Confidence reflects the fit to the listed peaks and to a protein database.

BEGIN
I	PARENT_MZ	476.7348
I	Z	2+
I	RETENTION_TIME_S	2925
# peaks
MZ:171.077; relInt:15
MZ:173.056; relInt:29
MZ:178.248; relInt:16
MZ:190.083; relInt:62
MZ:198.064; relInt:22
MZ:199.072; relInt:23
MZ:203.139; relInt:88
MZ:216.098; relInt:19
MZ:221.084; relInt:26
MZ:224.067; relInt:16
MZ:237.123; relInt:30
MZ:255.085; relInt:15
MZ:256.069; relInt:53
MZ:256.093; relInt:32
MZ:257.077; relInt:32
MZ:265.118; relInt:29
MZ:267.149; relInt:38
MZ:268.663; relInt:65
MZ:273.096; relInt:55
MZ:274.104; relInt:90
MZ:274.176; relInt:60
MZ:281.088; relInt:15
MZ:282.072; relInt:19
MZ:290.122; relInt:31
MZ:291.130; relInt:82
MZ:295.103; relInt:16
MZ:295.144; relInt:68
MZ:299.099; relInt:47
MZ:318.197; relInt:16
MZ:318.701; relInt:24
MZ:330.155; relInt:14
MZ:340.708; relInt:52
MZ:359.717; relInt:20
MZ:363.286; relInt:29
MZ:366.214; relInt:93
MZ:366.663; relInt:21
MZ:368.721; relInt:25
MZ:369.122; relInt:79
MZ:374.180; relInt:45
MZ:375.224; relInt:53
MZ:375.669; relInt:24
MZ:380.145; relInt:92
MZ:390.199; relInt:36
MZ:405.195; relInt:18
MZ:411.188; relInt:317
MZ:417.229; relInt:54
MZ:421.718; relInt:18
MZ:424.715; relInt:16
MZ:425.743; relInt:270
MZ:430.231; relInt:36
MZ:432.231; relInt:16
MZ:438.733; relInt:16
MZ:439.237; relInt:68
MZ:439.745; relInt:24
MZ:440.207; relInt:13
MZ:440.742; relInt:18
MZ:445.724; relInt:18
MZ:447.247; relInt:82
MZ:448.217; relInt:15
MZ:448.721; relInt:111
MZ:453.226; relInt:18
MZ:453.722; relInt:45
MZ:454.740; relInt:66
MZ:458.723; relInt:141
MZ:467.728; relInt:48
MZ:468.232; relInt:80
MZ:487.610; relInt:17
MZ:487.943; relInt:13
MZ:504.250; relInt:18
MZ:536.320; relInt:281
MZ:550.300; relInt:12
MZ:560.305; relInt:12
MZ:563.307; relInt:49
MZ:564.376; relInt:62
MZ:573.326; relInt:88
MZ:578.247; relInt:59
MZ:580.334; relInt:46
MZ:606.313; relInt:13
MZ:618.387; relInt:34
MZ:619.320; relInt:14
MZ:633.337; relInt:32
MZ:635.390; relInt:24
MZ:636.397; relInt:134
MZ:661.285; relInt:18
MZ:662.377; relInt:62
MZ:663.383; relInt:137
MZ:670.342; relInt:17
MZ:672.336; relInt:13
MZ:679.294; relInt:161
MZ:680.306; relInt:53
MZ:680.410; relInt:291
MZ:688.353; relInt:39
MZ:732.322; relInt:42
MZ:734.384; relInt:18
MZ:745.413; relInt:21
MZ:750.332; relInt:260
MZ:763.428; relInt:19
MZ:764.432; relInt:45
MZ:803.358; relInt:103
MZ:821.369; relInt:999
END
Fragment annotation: y2 at 203.139, y3 at 274.176, y4 at 375.224, y6 at 573.326, y7 at 688.353, b2 at 265.118, b3 at 380.145, b5 at 578.247, b6 at 679.294, b7 at 750.332, b8 at 821.369, y7-H2O at 670.342, b6-H2O at 661.285, b7-H2O at 732.322, b8-H2O at 803.358, a2 at 237.123, p-H2O^2 at 467.728
Potential peptides:
#1 TYDPTTAAI (0.99)
Elemental formula: C42H65N9O16; Calculated monoisotopic mass: 951.4549 Da; Error: +0.1 ppm; From protein: RNA-binding motif, single-stranded-interacting protein 1 (RBMS1, P29558); Neutral mass: 951.455 Da

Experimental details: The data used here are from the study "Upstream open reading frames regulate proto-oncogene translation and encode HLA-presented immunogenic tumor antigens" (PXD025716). Organism: Homo sapiens. The samples were not digested with a protease. Precursor fragmentation: CID.